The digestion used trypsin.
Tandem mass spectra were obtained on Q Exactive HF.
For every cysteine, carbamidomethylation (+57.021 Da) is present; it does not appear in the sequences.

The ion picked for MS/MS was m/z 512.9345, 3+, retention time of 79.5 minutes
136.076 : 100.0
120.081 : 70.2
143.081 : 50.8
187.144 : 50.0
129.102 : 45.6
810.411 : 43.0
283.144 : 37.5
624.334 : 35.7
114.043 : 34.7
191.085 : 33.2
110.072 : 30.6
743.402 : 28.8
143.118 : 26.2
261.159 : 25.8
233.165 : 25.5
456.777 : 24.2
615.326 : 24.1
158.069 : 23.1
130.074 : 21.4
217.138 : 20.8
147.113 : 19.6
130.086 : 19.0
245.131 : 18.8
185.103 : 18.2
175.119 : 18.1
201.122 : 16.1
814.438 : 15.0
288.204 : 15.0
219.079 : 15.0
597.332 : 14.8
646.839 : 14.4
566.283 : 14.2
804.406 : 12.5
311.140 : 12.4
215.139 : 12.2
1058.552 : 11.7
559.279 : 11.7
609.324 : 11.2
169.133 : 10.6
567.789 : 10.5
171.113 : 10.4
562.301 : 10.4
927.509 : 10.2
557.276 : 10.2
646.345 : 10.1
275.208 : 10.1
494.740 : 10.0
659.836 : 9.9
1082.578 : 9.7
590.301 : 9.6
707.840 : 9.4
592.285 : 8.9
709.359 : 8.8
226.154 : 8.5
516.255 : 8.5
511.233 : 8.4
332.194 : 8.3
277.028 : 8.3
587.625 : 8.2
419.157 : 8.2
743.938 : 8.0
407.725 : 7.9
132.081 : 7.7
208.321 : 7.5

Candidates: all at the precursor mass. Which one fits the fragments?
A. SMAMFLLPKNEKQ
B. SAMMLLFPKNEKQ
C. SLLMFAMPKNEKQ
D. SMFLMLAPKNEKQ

SMFLMLAPKNEKQ, option D.

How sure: 0.98
Identified fragments: 120.081 = imm F, 191.085 = a2, 219.079 = b2, 407.725 = y7++, 646.345 = y5, 743.402 = y6, 814.438 = y7, 927.509 = y8, 1058.552 = y9